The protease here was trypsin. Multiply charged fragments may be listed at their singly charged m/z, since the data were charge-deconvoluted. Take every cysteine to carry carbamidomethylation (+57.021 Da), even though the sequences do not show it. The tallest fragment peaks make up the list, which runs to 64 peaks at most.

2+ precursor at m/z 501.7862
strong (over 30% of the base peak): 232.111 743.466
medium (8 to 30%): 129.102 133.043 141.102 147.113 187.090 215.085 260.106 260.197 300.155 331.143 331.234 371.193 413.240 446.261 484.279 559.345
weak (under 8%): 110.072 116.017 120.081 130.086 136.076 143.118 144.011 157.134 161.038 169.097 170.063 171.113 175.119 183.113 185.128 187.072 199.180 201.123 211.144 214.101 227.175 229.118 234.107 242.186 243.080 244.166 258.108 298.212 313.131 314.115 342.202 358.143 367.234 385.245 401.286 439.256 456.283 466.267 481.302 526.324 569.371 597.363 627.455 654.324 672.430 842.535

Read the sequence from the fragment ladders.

Given a precursor m/z of 501.7862 and a charge of 2+, the neutral mass equals 1001.558 Da.

y series, read from the C-terminus, beginning at water plus a proton (19.018):
y1 147.113: +128.095 = K
y2 260.197: +113.084 = L/I
y3 331.234: +71.037 = A
y4 446.261: +115.027 = D
y5 559.345: +113.084 = L/I
y6 672.430: +113.085 = L/I
y7 743.466: +71.036 = A
y8 842.535: +99.069 = V
Gap from the last y ion to MH+: 160.03 = C(+57.02)

Stepping through the b ions from the N-terminus, beginning from a proton (1.007):
b2 260.106: +259.099 = a gap (could be C(+57.02) + V, or M + Q, in either order)
b3 331.143: +71.037 = A

For the matched peptide, CVALLDALK, the calculated mass is 1001.558 Da. The steps do not tell L from I, so the letters chosen there are not shown by the ladders.

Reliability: 99%
What each peak is:
129.10	y_1-18
130.09	y_1-17
133.04	a_1
143.12	VA-28 internal
147.11	y_1
157.13	AL-28 internal
171.11	VA internal
185.13	AL internal
187.07	DA internal
199.18	LL-28 internal
201.12	LD-28 internal
227.18	LL internal
229.12	LD internal
232.11	a_2
242.19	y_2-18
260.11	b_2
260.20	y_2
298.21	ALL internal
300.16	LDA internal
313.13	b_3-18
331.14	b_3
331.23	y_3
342.20	LLD internal
413.24	ALLD internal
446.26	y_4
559.35	y_5
654.32	b_6-18
672.43	y_6
743.47	y_7
842.54	y_8